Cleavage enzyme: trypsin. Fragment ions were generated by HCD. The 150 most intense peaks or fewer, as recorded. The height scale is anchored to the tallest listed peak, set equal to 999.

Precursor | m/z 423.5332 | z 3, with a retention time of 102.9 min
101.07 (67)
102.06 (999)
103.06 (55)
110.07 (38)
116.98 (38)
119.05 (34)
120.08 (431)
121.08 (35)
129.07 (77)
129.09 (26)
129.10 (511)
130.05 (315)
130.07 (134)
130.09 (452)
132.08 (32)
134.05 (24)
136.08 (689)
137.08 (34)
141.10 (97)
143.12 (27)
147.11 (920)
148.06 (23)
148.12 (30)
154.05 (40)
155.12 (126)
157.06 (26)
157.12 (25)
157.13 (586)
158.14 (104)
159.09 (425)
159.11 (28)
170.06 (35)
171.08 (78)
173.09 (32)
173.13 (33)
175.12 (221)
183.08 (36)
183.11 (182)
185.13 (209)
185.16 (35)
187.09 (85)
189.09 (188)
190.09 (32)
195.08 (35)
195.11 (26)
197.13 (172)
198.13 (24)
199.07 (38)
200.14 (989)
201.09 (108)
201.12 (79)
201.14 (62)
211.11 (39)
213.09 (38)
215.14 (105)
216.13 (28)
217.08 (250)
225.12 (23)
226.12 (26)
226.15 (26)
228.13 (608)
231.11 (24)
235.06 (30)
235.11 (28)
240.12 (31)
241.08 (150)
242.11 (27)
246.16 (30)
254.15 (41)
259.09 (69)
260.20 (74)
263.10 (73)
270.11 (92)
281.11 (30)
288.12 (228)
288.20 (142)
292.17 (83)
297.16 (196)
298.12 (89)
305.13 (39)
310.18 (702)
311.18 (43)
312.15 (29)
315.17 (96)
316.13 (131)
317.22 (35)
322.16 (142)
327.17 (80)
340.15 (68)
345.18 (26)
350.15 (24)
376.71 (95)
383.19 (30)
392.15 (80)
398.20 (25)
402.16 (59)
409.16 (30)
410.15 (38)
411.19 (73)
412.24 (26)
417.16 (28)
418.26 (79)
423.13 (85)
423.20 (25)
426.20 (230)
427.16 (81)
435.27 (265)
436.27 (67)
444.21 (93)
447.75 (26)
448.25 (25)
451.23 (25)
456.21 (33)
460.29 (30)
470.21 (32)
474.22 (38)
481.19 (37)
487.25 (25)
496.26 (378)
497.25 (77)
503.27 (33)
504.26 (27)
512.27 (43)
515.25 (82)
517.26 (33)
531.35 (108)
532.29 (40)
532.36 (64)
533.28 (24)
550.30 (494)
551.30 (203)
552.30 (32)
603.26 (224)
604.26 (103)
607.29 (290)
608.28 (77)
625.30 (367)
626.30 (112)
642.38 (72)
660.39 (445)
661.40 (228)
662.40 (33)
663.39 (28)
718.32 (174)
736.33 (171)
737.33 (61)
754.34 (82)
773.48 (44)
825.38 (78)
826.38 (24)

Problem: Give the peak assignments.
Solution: [(147.11, "y1"), (310.18, "y2"), (496.26, "y3"), (625.30, "y4"), (754.34, "y5"), (825.38, "y6"), (228.13, "b2"), (315.17, "b3"), (444.21, "b4"), (515.25, "b5"), (129.10, "y1-H2O"), (130.09, "y1-NH3"), (292.17, "y2-H2O"), (240.12, "y3-NH3++"), (607.29, "y4-H2O"), (736.33, "y5-H2O"), (211.11, "b2-NH3"), (297.16, "b3-H2O"), (426.20, "b4-H2O"), (200.14, "a2"), (487.25, "a5"), (173.09, "int EA-CO"), (173.13, "int IS-CO"), (183.08, "int EA-H2O"), (183.11, "int IS-H2O"), (189.09, "int SE-CO"), (199.07, "int SE-H2O"), (201.09, "int EA"), (201.12, "int IS"), (217.08, "int SE"), (241.08, "int EE-H2O"), (259.09, "int EE"), (270.11, "int SEA-H2O"), (288.12, "int SEA"), (298.12, "int EW-H2O"), (316.13, "int EW"), (322.16, "int WY-CO"), (350.15, "int WY"), (417.16, "int SEAE"), (102.06, "Imm-E"), (136.08, "Imm-Y"), (159.09, "Imm-W"), (103.06, "Imm-E isotope"), (137.08, "Imm-Y isotope"), (148.12, "y1 isotope"), (190.09, "int SE-CO isotope"), (201.14, "a2 isotope"), (311.18, "y2 isotope"), (626.30, "y4 isotope"), (737.33, "y5-H2O isotope"), (826.38, "y6 isotope")]

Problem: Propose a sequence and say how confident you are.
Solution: NISEAEEWYK, fairly confident

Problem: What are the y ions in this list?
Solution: y1, y2, y3, y4, y5 and y6.

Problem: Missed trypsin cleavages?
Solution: It has none.

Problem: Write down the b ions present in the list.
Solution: b2, b3, b4 and b5.